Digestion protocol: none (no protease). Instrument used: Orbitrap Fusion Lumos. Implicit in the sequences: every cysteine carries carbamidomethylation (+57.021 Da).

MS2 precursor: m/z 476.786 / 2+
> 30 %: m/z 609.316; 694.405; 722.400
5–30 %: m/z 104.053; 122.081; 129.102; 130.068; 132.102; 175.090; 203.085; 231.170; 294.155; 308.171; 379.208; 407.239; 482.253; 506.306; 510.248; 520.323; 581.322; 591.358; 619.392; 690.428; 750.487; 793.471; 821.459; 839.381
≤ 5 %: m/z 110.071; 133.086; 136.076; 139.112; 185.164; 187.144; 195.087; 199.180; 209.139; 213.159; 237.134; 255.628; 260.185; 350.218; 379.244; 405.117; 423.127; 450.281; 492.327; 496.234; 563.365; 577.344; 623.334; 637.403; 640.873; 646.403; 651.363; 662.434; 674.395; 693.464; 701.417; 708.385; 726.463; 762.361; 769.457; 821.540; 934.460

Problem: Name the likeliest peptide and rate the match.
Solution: MALGHVIVL
Conf.: 99%

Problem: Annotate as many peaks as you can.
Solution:
132.102  y1
231.170  y2
637.403  y6
750.487  y7
203.085  b2
510.248  b5
255.628  b5 2+
609.316  b6
722.400  b7
213.159  y2-H2O
175.090  a2
482.253  a5
581.322  a6
694.405  a7
195.087  internal GH
209.139  internal HV-CO
237.134  internal HV
294.155  internal GHV
308.171  internal LGH
350.218  internal HVI
379.208  internal ALGH
407.239  internal LGHV
104.053  Imm-M
110.071  Imm-H

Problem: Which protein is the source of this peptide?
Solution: Integrator complex subunit 10 (INTS10, Q9NVR2, Homo sapiens), residues 584 to 592.

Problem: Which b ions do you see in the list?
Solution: b2, b5, b6 and b7.

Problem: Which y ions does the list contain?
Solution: y1, y2, y6 and y7.